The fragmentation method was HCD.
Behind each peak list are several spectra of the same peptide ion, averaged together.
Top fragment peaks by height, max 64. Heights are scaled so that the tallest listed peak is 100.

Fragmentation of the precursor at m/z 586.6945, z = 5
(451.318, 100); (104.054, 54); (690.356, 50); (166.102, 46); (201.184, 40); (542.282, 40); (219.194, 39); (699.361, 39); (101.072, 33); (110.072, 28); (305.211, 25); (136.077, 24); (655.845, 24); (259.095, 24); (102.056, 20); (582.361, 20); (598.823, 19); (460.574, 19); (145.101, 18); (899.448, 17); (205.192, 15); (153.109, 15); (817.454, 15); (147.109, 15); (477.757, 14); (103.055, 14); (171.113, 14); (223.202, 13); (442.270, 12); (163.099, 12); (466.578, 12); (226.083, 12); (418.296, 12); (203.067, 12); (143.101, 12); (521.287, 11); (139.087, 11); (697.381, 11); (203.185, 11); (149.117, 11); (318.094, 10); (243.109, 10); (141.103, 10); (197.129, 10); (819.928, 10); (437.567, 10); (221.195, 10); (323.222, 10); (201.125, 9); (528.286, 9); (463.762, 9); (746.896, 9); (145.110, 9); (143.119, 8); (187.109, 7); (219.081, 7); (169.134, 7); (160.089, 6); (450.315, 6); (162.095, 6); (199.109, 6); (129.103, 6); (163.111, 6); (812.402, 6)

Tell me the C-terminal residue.
Lysine (K)

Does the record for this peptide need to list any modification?
Yes, specifically an iTRAQ 8-plex tag on the N-terminus and an iTRAQ 8-plex tag on K19.

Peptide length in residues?
The peptide has 19 residues.

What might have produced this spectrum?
{"[iTRAQ8plex]-HFIDHEINSIQNFMSDDMK[iTRAQ8plex]": "high"}

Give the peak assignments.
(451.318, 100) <y1>; (104.054, 54) <imm. M>; (690.356, 50) <b9-18^2>; (166.102, 46) <unassigned>; (201.184, 40) <unassigned>; (542.282, 40) <b6^2>; (219.194, 39) <unassigned>; (699.361, 39) <b9^2>; (101.072, 33) <imm. Q>; (110.072, 28) <imm. H>; (305.211, 25) <whole tag>; (136.077, 24) <unassigned>; (655.845, 24) <b8^2>; (259.095, 24) <unassigned>; (102.056, 20) <imm. E>; (582.361, 20) <y2>; (598.823, 19) <b7^2>; (460.574, 19) <unassigned>; (145.101, 18) <unassigned>; (899.448, 17) <y5>; (205.192, 15) <unassigned>; (153.109, 15) <unassigned>; (817.454, 15) <b4>; (147.109, 15) <unassigned>; (477.757, 14) <b5^2>; (103.055, 14) <unassigned>; (171.113, 14) <unassigned>; (223.202, 13) <unassigned>; (442.270, 12) <b1>; (163.099, 12) <unassigned>; (466.578, 12) <b9^3>; (226.083, 12) <unassigned>; (418.296, 12) <unassigned>; (203.067, 12) <int(SD)>; (143.101, 12) <unassigned>; (521.287, 11) <unassigned>; (139.087, 11) <unassigned>; (697.381, 11) <y3>; (203.185, 11) <unassigned>; (149.117, 11) <unassigned>; (318.094, 10) <int(SDD)>; (243.109, 10) <int(QN)>; (141.103, 10) <unassigned>; (197.129, 10) <unassigned>; (819.928, 10) <b11^2>; (437.567, 10) <b8^3>; (221.195, 10) <unassigned>; (323.222, 10) <unassigned>; (201.125, 9) <int(SI)>; (528.286, 9) <unassigned>; (463.762, 9) <unassigned>; (746.896, 9) <b10-18^2>; (145.110, 9) <unassigned>; (143.119, 8) <unassigned>; (187.109, 7) <unassigned>; (219.081, 7) <int(MS)>; (169.134, 7) <unassigned>; (160.089, 6) <unassigned>; (450.315, 6) <unassigned>; (162.095, 6) <unassigned>; (199.109, 6) <unassigned>; (129.103, 6) <unassigned>; (163.111, 6) <unassigned>; (812.402, 6) <y4>